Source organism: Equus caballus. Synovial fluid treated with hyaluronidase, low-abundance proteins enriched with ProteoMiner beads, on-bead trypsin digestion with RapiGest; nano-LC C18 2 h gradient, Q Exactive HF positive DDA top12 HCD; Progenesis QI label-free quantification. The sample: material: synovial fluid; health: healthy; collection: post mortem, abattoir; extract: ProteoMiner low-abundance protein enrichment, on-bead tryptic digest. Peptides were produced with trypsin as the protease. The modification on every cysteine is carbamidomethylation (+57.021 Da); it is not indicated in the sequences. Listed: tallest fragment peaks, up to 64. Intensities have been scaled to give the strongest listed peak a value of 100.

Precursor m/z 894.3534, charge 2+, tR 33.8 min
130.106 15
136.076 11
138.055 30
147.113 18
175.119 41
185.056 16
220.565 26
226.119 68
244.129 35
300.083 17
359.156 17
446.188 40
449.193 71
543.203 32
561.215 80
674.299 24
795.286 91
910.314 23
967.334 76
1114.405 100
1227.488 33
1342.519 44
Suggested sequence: N(+0.98)SDKDIFGDACDNCR, 0.98
Modified residues: deamidation on N1
Theoretical neutral mass: 1786.6887 Da
Matched intensity: 82%
Source protein: Thrombospondin-4 (THBS4, F7E0P3)
Residues: 533-547
Taxon: Equus caballus
Stretches of unproven order: N1-K4, A10-D12, N13-C14
Marked peaks:
130.106 15 none
136.076 11 none
138.055 30 none
147.113 18 none
175.119 41 y1
185.056 16 b2-H2O
220.565 26 none
226.119 68 none
244.129 35 int. DK
300.083 17 b3-H2O
359.156 17 int. DKD
446.188 40 b4
449.193 71 y3
543.203 32 b5-H2O
561.215 80 b5
674.299 24 b6
795.286 91 y6
910.314 23 y7
967.334 76 y8
1114.405 100 y9
1227.488 33 y10
1342.519 44 y11